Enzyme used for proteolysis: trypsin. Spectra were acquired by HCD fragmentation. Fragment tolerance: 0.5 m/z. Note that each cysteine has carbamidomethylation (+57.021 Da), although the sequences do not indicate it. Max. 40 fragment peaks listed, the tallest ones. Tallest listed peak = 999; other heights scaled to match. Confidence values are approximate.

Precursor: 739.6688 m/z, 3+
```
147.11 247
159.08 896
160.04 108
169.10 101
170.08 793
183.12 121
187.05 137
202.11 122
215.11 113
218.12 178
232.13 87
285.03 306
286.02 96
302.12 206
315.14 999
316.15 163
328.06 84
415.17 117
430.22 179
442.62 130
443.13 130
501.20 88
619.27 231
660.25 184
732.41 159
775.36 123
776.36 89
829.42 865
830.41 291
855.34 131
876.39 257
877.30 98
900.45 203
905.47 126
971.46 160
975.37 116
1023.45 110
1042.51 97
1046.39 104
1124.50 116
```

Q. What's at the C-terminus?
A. Arginine (R)

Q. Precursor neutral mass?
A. Result 2215.985 Da; calc: (m/z − 1.00728) × 3.

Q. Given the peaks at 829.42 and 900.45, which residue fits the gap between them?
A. With a residue mass of 71.04, alanine (A) matches the gap of 71.03.

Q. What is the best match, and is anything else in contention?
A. {"VDINECDEAEAAAPLCVNAR": "high"}

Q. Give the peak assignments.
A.
a(2)	187.05
b(2)	215.11
b(3)	328.06
y(7)^2	415.17
y(5)	619.27
y(6)	732.41
y(7)	829.42
y(7) isotope	830.41
y(8)	900.45
y(9)	971.46
b(8)	975.37
y(10)	1042.51
b(9)	1046.39

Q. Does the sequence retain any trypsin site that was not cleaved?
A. Count: 0.